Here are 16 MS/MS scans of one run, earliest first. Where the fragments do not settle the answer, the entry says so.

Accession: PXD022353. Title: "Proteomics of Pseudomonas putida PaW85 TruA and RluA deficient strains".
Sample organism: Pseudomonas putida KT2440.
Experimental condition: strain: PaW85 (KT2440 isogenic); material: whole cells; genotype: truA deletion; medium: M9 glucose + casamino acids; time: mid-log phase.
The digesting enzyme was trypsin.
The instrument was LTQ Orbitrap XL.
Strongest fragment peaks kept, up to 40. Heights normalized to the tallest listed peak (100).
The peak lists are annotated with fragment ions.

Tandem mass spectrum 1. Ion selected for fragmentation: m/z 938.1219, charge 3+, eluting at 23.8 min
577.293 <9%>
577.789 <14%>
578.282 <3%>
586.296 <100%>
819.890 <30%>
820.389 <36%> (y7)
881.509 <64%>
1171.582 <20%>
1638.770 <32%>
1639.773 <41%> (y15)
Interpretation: QQEASAVAGAGTTPLPN[Deamidated]APTQVAWSDDK with an M+1 precursor 40%; QQEASAVAGAGTTPLPNAPTQVAWSDDK with an M+2 precursor 10%; QQEASAVAGAGTTPLPNAPTQ[Deamidated]VAWSDDK with an M+1 precursor 5%

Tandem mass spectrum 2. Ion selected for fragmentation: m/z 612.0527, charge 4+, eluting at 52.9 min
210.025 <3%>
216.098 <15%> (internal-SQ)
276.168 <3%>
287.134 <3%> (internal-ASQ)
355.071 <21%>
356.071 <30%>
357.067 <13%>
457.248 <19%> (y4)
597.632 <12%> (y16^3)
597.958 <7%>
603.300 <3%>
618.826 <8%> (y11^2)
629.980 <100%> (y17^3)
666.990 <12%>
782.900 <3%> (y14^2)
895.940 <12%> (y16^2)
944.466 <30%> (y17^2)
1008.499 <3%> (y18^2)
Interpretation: AASQAQPPEAEQAVSHEQKPGQR with an M+1 precursor 90%
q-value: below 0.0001 | Protein's organism: Pseudomonas putida | Order not shown by the fragments: A1-A5, P8-E9, A10-Q12, A13-K19, P20-R23

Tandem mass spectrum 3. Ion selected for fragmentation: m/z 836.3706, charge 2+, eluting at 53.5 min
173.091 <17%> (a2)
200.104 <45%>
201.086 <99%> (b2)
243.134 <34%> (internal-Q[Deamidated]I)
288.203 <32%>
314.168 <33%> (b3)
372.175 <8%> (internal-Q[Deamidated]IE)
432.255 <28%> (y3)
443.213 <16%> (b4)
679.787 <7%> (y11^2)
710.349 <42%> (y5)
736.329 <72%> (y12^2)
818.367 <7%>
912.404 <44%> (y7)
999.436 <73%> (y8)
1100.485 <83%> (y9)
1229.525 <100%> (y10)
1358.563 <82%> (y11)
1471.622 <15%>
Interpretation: AQ[Deamidated]IEETSSDYDREK 98%
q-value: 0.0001 | Protein's organism: Pseudomonas putida | Order not shown by the fragments: A1-Q2, S8-D9, Y10-D11, R12-K14

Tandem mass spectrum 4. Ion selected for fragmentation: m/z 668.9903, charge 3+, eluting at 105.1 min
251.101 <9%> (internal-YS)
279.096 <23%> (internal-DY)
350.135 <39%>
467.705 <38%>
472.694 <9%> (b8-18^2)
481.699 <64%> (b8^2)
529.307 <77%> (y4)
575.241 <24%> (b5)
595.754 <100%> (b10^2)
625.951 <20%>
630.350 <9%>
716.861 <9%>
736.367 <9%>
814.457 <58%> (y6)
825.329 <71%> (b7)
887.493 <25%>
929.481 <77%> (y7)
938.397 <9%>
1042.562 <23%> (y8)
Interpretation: SRSEDYSHLDWVPREK with an M+1 precursor 90%
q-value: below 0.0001 | Protein's organism: Pseudomonas putida | Order not shown by the fragments: S1-D5, Y6-S7, W11-V12, P13-K16

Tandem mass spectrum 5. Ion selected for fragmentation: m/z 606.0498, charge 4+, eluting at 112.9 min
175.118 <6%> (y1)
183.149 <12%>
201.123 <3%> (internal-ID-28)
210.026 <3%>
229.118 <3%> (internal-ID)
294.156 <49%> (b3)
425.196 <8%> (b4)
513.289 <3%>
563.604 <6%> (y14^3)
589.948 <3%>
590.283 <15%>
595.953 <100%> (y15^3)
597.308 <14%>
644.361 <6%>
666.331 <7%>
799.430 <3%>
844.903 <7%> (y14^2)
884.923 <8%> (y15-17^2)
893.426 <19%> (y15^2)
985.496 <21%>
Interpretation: VGHMPLPPYIDRPDEGADRER with an M+1 precursor 90%
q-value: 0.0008 | Protein's organism: Pseudomonas putida | Order not shown by the fragments: V1-H3, P5-L6, P8-E20

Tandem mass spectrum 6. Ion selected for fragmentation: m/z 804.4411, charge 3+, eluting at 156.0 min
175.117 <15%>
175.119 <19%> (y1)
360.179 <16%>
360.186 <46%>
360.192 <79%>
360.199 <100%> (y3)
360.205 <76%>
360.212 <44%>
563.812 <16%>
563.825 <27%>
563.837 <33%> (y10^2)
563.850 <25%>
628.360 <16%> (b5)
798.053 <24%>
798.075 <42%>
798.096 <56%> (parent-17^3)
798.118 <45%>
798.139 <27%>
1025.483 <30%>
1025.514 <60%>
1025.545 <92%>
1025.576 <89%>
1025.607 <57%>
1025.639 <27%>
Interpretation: RMLINATQPEELRVALVDGQR with an M+2 precursor 90%
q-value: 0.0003 | Protein's organism: Pseudomonas putida | Order not shown by the fragments: R1-N5, A6-E11, L12-D18, G19-Q20

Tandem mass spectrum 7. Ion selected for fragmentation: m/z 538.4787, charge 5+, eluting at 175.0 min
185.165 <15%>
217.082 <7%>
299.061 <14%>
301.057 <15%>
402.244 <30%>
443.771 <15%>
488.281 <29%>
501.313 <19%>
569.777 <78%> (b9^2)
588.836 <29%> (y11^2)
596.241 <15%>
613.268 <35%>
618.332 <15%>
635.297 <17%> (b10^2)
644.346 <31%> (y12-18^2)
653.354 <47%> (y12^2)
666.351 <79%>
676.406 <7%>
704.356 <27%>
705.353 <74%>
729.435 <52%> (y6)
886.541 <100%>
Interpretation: IAWKHDVQC[Carbamidomethyl]MIEGPGHVPMQLIK with an M+1 precursor 60%

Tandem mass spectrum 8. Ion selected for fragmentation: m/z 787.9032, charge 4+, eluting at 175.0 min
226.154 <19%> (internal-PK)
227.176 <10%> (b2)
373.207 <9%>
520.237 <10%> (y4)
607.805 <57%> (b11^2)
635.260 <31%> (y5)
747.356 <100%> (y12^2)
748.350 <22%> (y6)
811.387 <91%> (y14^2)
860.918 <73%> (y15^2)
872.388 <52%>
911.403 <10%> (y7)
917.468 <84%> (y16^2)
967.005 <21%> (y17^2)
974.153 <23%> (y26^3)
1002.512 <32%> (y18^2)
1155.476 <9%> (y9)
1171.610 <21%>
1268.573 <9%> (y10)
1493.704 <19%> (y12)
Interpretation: ILDSKDQNTQAVLVGAPKLEDYLDEESR with an M+2 precursor 90%
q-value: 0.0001 | Protein's organism: Pseudomonas putida | Order not shown by the fragments: D3-Q10, G15-A16, P17-K18, E20-D21, E25-R28

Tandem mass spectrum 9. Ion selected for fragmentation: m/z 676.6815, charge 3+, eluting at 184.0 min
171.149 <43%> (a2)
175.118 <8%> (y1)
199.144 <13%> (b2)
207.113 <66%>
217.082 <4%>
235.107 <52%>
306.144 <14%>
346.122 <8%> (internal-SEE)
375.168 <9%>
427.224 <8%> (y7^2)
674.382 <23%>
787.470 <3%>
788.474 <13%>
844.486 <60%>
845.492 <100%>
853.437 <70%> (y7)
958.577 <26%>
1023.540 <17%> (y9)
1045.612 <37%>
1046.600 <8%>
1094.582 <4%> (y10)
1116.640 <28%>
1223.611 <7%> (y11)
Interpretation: VVSEEFLEAGIPHVDMVR with an M+1 precursor 90%
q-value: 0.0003 | Protein's organism: Pseudomonas putida | Order not shown by the fragments: S3-L7, G10-I11, P12-V17

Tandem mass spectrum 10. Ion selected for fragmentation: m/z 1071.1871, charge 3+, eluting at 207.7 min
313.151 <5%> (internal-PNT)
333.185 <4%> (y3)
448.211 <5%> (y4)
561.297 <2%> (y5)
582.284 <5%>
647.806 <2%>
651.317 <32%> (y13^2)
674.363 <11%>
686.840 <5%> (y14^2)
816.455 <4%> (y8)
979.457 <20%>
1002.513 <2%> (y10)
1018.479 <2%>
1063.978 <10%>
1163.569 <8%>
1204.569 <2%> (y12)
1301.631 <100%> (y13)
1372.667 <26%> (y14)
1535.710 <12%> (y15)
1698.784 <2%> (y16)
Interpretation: AIPNTPSEVAQGVTM[Oxidation]YYAPSDADAALIDSAR with an M+1 precursor 85%
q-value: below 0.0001 | Protein's organism: Pseudomonas putida | Order not shown by the fragments: A1-M15, S20-D21, A22-D23, A24-L26, S29-R31

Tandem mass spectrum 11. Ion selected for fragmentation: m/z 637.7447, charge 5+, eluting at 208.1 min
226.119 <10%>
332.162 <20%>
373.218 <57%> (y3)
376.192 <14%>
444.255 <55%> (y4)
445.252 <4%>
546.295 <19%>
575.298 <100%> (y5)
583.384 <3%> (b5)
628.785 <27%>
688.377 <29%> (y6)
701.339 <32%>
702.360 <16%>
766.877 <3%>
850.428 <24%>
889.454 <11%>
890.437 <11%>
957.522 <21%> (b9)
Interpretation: KILEVSATDIENTQLDGKPLTDLLMAPTR with an M+2 precursor 50%; KILEVSATDIEN[Deamidated]TQLDGKPLTDLLMAPTR with an M+1 precursor 5%

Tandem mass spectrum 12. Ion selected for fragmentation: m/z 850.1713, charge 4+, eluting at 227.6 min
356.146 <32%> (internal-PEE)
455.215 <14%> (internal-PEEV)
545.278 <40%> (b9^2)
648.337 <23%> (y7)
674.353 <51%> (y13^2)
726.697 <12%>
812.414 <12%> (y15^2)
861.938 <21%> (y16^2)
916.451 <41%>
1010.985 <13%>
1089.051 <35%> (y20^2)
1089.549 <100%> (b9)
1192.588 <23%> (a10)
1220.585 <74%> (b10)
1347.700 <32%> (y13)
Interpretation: RHFYLSIDGMPEEVVFEPLNEFVGGGSSKR with an M+1 precursor 30%; RHFYLSIDGMPEEVVFEPLNEFVSGGGSKR with an M+1 precursor 30%

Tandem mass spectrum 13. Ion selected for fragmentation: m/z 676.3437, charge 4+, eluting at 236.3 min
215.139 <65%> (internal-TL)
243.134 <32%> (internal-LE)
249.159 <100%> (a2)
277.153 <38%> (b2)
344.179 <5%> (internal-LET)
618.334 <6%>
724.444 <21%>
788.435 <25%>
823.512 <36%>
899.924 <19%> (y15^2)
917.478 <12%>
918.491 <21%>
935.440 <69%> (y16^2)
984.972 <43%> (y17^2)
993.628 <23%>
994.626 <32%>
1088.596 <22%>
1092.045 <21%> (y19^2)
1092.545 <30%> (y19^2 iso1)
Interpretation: YLLETLVATEDREFYSHFGVSPK with an M+1 precursor 60%

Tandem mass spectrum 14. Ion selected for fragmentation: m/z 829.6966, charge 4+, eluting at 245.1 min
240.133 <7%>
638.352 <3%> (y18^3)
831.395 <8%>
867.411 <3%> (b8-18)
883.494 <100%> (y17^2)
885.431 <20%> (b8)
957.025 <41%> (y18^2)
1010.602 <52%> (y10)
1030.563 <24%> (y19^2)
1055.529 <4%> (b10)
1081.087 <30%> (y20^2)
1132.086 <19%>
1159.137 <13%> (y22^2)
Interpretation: QLETLANDIGVTFFPSDISQKPVAIAEAAIR with an M+1 precursor 90%
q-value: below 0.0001 | Protein's organism: Pseudomonas putida | Order not shown by the fragments: Q1-D8, P15-K21, P22-R31

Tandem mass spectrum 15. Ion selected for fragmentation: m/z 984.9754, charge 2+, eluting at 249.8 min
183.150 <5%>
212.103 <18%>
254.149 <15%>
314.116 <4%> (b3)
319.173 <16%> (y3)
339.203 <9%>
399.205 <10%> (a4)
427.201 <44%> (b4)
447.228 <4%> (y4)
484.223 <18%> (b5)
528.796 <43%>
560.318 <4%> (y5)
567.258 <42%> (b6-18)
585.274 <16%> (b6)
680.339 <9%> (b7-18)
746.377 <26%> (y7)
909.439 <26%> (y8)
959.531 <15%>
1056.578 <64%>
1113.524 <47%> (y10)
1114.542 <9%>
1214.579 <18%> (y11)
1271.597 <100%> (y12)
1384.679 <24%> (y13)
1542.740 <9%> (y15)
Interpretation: C[Pyro-carbamidomethyl]GLIGTLGTGFYGELQSGR 70%

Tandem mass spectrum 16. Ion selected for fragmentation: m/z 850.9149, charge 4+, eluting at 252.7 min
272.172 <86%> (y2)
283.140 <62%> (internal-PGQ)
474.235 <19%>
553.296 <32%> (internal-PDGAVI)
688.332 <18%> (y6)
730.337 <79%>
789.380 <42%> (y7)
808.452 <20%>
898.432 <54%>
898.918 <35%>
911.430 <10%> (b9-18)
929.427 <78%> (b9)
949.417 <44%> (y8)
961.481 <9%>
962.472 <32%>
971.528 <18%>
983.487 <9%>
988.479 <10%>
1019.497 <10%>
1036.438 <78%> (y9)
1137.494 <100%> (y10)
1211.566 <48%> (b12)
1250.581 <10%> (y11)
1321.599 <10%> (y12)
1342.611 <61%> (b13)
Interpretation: GIAGSWEEVPGQMPDGAVIIAAITSC[Carbamidomethyl]TNTSNPR with an M+1 precursor 90%
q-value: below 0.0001 | Protein's organism: Pseudomonas putida | Order not shown by the fragments: G1-V9, P10-Q12, P14-A21, N28-N31, P32-R33